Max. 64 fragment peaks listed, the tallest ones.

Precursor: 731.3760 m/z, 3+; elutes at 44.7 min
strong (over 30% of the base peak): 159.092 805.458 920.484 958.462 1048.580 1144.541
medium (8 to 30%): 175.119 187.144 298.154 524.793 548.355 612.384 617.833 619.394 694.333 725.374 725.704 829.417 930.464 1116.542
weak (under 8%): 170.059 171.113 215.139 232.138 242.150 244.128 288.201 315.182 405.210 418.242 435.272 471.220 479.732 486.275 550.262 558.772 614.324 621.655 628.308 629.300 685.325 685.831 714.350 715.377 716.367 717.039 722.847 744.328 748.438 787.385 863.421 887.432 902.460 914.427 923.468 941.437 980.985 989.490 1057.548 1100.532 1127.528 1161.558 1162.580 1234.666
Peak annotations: y1 at 175.119, y2 at 288.201, y3 at 435.272, y4 at 548.355, y5 at 619.394, y6 at 748.438, y7 at 805.458, y8 at 920.484, y9 at 1048.580, y9^2 at 524.793, y10 at 1234.666, y10^2 at 617.833, y15^3 at 621.655, y16^2 at 989.490, b2 at 215.139, b5 at 614.324, b6 at 715.377, b7 at 829.417, b8 at 958.462, b8^2 at 479.732, b9 at 1144.541, b11^2 at 694.333, b12^2 at 722.847, y3-17 at 418.242, y15-17^2 at 923.468, y16-17^2 at 980.985, b8-17 at 941.437, b8-17^2 at 471.220, b10-17^2 at 628.308, b11-18^2 at 685.325, a2 at 187.144, a8 at 930.464, a9 at 1116.542, p-18^3 at 725.374, p-17^3 at 725.704, internal KD at 244.128, internal WK at 315.182, W immonium at 159.092, b11-18^2 13C at 685.831
Ranking:
1) TLDRQTNEWKDGEALFLR | firm, 99%
Mods: none; Chemical formula: C96H150N28O31; Calculated monoisotopic mass: 2191.1022 Da; Cleavages seen: 15 of 17; Protein match: Single-stranded DNA-binding protein (ssb, Q0RAR5); Organism: Frankia alni; Measured neutral mass: 2191.106 Da; Order not fixed by the main ion series: T1-L2, R4-Q5

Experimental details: The sample is from Frankia alni ACN14a. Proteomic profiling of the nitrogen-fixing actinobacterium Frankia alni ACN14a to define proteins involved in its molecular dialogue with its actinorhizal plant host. Recorded for this sample: strain: ACN14a. Digestion of the proteins employed trypsin. Measurements were performed with Q Exactive as the instrument.